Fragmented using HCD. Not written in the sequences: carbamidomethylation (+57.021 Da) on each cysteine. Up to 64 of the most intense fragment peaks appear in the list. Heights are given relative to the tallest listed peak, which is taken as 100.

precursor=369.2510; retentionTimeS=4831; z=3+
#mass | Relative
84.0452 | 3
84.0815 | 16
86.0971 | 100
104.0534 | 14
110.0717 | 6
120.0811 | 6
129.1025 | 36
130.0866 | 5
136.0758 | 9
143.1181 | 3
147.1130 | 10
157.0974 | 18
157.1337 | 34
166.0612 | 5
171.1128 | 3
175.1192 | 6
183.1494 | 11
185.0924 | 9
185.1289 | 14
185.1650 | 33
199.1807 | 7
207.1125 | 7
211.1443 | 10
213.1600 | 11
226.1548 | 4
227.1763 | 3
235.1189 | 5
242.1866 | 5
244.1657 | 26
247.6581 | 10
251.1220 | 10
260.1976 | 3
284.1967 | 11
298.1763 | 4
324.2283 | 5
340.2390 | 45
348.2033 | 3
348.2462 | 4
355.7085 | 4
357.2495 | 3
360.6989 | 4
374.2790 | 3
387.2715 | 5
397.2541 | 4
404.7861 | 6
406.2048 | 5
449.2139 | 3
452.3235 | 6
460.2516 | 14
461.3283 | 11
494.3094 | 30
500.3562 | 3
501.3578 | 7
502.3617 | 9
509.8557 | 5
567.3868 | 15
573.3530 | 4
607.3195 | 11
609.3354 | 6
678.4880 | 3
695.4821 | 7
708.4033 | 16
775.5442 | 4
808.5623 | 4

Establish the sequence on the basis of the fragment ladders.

The neutral mass calculated from the precursor m/z 369.2510 and charge 3+ is 1104.731 Da.

From the C-terminus, the y series, with water plus one proton (19.018) as its origin:
y1 147.1130: +128.0952 = K
y2 244.1657: +97.0527 = P
y3 357.2495: +113.0838 = L/I
y5 567.3868: +210.1373 = possibly L/I + P
y6 695.4821: +128.0953 = K
y7 808.5623: +113.0802 = L/I
Step from the final y ion to the whole peptide (MH+): 297.18 = a gap, left open

b ladder, read from the N-terminal end, beginning with a proton (1.007):
b2 185.0924: +184.0851 = possibly P + S
b3 298.1763: +113.0839 = L/I

From these steps alone: <gap 184.0851>LLK<gap 210.1373>LPK. L is written for L/I.

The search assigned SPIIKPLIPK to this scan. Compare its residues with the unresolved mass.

SP accounts for the 184.0851 gap (calc. 184.085).
PL accounts for the 210.1373 gap (calc. 210.137).
The whole peptide comes to 1104.727 Da, against 1104.731 measured.

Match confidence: 99%
Identified fragments:
84.0815 immonium K-NH3
86.0971 immonium L/I
129.1025 y(1)-H2O
130.0866 y(1)-NH3
147.1130 y(1)
157.0974 a(2)
185.0924 b(2)
226.1548 y(2)-H2O
244.1657 y(2)
284.1967 y(5) 2+
298.1763 b(3)
324.2283 internal-PII
340.2390 y(9) 3+
348.2462 y(6) 2+
357.2495 y(3)
404.7861 y(7) 2+
452.3235 y(4)-H2O
461.3283 y(8) 2+
509.8557 y(9) 2+
567.3868 y(5)
695.4821 y(6)
808.5623 y(7)